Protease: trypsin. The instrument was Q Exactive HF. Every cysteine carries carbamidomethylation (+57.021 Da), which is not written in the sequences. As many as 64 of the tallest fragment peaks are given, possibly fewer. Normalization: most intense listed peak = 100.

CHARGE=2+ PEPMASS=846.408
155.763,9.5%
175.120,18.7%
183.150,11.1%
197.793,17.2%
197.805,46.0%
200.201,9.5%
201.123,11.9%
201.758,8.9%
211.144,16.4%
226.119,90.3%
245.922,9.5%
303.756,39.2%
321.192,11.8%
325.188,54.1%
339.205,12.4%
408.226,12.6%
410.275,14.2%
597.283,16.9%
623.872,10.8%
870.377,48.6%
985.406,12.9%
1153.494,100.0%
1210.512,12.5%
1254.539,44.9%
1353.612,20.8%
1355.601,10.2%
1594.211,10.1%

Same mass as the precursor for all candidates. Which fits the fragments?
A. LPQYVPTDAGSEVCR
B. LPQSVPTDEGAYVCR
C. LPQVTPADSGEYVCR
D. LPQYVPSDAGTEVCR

C, that is, LPQVTPADSGEYVCR. The b and y ion matches total 4 for A, 5 for B, 9 for C and 4 for D.

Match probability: 99%
Peak labels:
175.120	y1
183.150	a2
201.123	int. VT
211.144	b2
226.119	int. PQ
321.192	b3-H2O
325.188	int. PQV
339.205	b3
597.283	y4
870.377	y7
985.406	y8
1153.494	y10
1254.539	y11
1353.612	y12